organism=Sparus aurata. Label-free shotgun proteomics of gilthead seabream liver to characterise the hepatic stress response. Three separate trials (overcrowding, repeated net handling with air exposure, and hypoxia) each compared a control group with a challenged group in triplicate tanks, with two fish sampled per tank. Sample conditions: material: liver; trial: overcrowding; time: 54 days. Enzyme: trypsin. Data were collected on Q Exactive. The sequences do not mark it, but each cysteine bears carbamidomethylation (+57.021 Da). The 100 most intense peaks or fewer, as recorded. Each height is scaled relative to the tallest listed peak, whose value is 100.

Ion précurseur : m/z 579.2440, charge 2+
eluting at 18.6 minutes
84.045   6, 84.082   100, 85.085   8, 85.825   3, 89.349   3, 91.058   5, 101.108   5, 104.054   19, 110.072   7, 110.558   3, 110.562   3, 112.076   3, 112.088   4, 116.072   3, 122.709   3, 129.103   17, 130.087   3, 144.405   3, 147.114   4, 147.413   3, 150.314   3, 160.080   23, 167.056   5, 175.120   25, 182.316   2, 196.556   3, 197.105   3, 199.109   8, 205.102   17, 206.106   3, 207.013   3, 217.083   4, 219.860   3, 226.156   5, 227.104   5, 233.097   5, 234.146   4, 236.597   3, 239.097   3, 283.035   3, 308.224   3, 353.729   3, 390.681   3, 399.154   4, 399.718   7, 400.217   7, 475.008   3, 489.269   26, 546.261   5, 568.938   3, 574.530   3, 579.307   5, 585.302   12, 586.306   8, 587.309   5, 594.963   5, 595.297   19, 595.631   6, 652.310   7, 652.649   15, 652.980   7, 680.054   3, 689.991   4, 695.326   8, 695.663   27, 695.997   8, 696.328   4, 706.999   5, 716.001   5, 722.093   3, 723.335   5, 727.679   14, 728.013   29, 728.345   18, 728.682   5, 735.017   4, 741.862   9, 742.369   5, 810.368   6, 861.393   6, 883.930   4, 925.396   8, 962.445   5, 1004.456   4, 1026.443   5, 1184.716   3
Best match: MTDSSM(ox)PSASK (confidence 99%)
PTMs: oxidation on M6
Elemental formula: C44H76N12O20S2
Theoretical neutral mass: 1156.4740 Da
Neutral mass: 1156.473 Da
Ion assignments:
84.082: imm(K-NH3)
85.085: imm(K-NH3) 13C
101.108: imm(K)
104.054: imm(M)
129.103: y1-H2O
130.087: y1-NH3
147.114: y1
205.102: a2
206.106: a2 13C
233.097: b2
234.146: y2
489.269: y5
723.335: y7
810.368: y8
861.393: y9-CH4SO
925.396: y9
962.445: y10-CH4SO
1026.443: y10